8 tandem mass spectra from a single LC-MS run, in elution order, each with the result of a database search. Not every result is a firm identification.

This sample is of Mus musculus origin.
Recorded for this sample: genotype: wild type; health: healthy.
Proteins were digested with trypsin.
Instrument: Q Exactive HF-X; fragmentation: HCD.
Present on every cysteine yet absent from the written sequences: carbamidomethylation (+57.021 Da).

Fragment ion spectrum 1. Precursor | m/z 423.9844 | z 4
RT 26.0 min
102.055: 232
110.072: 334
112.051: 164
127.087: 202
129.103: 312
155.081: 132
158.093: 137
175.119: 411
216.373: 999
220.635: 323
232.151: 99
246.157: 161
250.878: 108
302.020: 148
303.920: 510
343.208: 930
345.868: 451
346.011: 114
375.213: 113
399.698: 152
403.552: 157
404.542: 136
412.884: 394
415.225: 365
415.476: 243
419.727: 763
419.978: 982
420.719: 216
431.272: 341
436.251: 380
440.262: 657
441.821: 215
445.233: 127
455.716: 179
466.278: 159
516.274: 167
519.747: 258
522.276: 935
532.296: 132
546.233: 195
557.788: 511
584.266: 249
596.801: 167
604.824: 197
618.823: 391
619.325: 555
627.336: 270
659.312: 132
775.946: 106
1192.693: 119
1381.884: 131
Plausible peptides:
#1 KEENRRPLTEPPAR (prob. 99%)
Matched intensity: 46%
Order not shown by the fragments: R5-E10
Assignments:
- y1, 175.119
- y2, 246.157
- y3, 343.208
- y4, 440.262
- y4^2, 220.635
- y10, 1192.693
- y11^3, 436.251
- y13^3, 522.276
- b10^2, 627.336
- y1-NH3, 158.093
- b10-NH3^2, 618.823
- precursor-NH3^4, 419.727
- Imm-E, 102.055
- precursor-NH3^4 13C, 419.978
- b10-NH3^2 13C, 619.325

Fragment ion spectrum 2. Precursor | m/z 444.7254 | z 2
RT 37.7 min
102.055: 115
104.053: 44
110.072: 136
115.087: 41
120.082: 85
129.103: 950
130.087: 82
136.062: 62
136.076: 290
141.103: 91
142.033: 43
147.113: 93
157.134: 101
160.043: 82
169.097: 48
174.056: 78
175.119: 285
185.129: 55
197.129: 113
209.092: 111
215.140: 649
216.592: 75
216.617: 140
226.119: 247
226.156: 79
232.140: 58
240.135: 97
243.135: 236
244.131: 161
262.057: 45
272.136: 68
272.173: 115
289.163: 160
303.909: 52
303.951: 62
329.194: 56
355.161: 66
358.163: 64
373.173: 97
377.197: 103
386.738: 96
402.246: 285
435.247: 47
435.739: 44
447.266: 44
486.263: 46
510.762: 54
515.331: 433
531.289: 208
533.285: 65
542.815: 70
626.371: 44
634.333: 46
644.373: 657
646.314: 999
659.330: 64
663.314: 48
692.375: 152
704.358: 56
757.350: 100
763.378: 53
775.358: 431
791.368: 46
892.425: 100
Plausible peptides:
#1 LEDELNR (prob. 60%)
#2 LEDELGGR (prob. 30%)
Assignments (best match):
- y1, 175.119
- y2, 289.163
- y3, 402.246
- y4, 531.289
- y5, 646.314
- y6, 775.358
- b2, 243.135
- b3, 358.163
- y2-NH3, 272.136
- y6-H2O, 757.350
- a2, 215.140
- Imm-E, 102.055

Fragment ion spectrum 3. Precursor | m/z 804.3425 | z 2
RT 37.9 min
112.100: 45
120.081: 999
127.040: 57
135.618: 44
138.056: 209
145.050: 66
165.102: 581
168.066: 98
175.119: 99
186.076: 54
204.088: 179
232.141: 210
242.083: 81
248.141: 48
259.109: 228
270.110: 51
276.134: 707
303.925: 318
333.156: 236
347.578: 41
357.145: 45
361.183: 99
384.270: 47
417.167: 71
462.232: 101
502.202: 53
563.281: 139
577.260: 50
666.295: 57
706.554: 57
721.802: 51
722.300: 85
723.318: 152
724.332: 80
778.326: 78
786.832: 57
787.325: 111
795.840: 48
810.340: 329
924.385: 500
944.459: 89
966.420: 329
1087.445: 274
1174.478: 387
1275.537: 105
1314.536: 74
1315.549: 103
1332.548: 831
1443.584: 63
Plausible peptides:
#1 FQGTSYNSCTTEGR (prob. 99%)
Matched intensity: 65%
Order not shown by the fragments: F1-Q2, S8-C9
Assignments:
- y1, 175.119
- y2, 232.141
- y3, 361.183
- y4, 462.232
- y5, 563.281
- y7, 810.340
- y8, 924.385
- y9, 1087.445
- y10, 1174.478
- y11, 1275.537
- y12, 1332.548
- b2, 276.134
- b3, 333.156
- y12-H2O, 1314.536
- y13-NH3, 1443.584
- y13-H2O^2, 721.802
- y13-NH3^2, 722.300
- b2-NH3, 259.109
- b6-H2O, 666.295
- a2, 248.141
- Imm-F, 120.081
- y12-H2O 13C, 1315.549

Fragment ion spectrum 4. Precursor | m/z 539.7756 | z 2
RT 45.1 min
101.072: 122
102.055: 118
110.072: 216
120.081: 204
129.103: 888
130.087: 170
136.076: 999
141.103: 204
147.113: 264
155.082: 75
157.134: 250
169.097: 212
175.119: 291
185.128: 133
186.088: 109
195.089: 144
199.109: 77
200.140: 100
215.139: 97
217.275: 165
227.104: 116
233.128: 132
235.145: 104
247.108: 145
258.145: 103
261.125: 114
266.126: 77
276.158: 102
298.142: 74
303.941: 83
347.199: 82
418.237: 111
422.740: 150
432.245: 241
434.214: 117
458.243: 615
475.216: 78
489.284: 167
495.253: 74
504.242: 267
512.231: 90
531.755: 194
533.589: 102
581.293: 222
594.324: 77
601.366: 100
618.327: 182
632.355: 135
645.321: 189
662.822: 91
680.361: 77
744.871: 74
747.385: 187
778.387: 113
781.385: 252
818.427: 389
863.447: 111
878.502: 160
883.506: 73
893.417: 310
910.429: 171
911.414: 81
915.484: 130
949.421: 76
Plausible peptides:
#1 YPADSLPTSK (prob. 99%)
Matched intensity: 39%
Order not shown by the fragments: S5-L6, P7-S9
Assignments:
- y1, 147.113
- y4, 432.245
- y6, 632.355
- y7, 747.385
- y8, 818.427
- y9, 915.484
- y9^2, 458.243
- b2, 261.125
- y1-H2O, 129.103
- y1-NH3, 130.087
- a2, 233.128
- int(PADSLP), 581.293
- Imm-Y, 136.076

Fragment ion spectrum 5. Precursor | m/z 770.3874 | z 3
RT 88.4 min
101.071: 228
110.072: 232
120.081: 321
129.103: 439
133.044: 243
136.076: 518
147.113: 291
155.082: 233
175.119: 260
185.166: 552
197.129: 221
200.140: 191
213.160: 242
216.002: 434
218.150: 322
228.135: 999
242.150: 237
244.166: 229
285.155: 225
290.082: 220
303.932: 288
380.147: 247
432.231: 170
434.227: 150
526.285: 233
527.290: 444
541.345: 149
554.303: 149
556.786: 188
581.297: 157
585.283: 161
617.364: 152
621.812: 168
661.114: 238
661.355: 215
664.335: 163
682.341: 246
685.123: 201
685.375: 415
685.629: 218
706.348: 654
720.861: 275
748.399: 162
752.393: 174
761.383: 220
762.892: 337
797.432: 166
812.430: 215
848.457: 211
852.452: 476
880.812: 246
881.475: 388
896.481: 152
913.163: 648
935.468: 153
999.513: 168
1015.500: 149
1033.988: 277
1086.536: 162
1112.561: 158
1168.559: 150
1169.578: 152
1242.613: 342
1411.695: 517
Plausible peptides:
#1 QAGVFHIQATSGPYGLTFSEAK (prob. 90%)
Matched intensity: 43%
Order not shown by the fragments: Q1-Q8, A9-S11, G15-L16, S19-E20
Assignments:
- y1, 147.113
- y2, 218.150
- y4, 434.227
- y5, 581.297
- y6, 682.341
- y8, 852.452
- y9, 1015.500
- y10, 1112.561
- y10^2, 556.786
- y11, 1169.578
- b8, 881.475
- y1-H2O, 129.103
- y2-H2O, 200.140
- y6-H2O, 664.335
- y14-NH3, 1411.695
- y14-NH3^2, 706.348
- b8-H2O^2, 432.231
- b9-NH3, 935.468
- b14-NH3^2, 720.861
- a1, 101.071
- int(AGV), 228.135
- Imm-H, 110.072
- Imm-F, 120.081
- Imm-Y, 136.076

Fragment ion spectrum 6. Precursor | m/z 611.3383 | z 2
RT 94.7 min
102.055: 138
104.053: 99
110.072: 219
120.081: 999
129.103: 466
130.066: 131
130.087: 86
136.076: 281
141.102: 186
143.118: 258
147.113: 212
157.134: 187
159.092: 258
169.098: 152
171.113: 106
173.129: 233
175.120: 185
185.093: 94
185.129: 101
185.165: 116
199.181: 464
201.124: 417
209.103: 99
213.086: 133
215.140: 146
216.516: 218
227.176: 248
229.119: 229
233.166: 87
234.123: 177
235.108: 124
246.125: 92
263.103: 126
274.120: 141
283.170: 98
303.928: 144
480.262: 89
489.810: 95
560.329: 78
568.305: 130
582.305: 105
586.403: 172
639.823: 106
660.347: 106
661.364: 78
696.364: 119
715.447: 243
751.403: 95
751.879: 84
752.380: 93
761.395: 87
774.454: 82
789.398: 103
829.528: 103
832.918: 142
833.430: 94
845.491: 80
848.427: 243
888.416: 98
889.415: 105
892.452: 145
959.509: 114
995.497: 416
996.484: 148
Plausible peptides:
#1 LLFSTVEWAR (prob. 99%)
Matched intensity: 29%
Order not shown by the fragments: V6-A9
Assignments:
- y1, 175.120
- y5, 660.347
- y6, 761.395
- y7, 848.427
- y8, 995.497
- b2, 227.176
- a2, 199.181
- Imm-E, 102.055
- Imm-F, 120.081
- Imm-W, 159.092

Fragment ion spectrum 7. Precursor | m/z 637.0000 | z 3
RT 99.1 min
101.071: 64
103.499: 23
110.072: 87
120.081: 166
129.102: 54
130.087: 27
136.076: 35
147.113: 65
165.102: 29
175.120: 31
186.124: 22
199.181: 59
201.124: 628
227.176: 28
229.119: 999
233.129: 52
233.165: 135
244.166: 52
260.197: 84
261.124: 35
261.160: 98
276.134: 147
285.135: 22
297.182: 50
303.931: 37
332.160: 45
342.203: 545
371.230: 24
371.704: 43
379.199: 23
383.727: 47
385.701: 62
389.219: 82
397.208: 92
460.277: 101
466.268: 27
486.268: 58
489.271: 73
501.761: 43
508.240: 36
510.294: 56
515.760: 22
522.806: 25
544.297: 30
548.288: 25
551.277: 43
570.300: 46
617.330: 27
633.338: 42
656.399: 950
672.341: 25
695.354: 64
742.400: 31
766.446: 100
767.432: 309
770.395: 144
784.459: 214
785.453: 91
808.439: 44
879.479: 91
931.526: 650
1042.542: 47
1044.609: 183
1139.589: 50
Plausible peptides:
#1 TRLDFHPYAIFLMER (prob. 90%)
Matched intensity: 15%
Order not shown by the fragments: T1-L3, L12-E14
Assignments:
- y1, 175.120
- y4, 548.288
- y5, 695.354
- y6, 808.439
- y7, 879.479
- y8, 1042.542
- y9, 1139.589
- y9^2, 570.300
- b3^2, 186.124
- b4, 486.268
- b5, 633.338
- b6, 770.395
- b6^2, 385.701
- b8^2, 515.760
- b9^2, 551.277
- a6, 742.400
- Imm-H, 110.072
- Imm-F, 120.081
- Imm-Y, 136.076
Apparently also in the isolation window: DLLFQPVAELK, charge 2, m/z 636.86; its peaks: y1 147.113, b2 229.119, y2 260.197, b3 342.203, y4 460.277, b4 489.271, b5 617.330, y6 656.399, y7 784.459, y8 931.526, y9 1044.609

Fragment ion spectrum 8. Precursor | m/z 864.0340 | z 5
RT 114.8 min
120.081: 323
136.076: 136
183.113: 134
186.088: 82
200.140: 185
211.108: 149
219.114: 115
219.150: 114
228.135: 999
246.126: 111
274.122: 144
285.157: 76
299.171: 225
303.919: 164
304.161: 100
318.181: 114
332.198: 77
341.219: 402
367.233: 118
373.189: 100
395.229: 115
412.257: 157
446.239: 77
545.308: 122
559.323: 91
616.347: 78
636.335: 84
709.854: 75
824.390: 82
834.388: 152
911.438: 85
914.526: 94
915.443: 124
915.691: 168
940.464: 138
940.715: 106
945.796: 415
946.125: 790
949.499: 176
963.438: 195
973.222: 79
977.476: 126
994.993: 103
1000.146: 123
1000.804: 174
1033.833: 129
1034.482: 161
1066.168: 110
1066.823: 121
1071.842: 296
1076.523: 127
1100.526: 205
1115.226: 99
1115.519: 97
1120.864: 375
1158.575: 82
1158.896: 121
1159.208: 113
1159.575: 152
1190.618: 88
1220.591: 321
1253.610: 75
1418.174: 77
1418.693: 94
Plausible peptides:
#1 LNLAFVANLFNTYPCLHKPDNNDIDLNLLEGESKEER (prob. 90%)
Matched intensity: 63%
Order not shown by the fragments: L1-N2, V6-N8, P14-H17, P19-L28, G31-E35, E36-R37
Assignments:
- y2, 304.161
- y7, 834.388
- y8, 963.438
- y9, 1076.523
- y19^2, 1100.526
- y24^2, 1418.174
- y24^3, 945.796
- y25^3, 1000.146
- y26^3, 1033.833
- y27^3, 1071.842
- y28^3, 1120.864
- y29^3, 1158.575
- b2, 228.135
- b3, 341.219
- b4, 412.257
- b5, 559.323
- b17^2, 994.993
- b2-NH3, 211.108
- b4-NH3, 395.229
- a2, 200.140
- int(AN), 186.088
- int(AF), 219.114
- int(CL-CO), 246.126
- int(CL), 274.122
- int(VAN), 285.157
- int(NLA), 299.171
- int(AFV), 318.181
- int(LAF), 332.198
- int(NLAF), 446.239
- Imm-F, 120.081
- Imm-Y, 136.076
- y24^3 13C, 946.125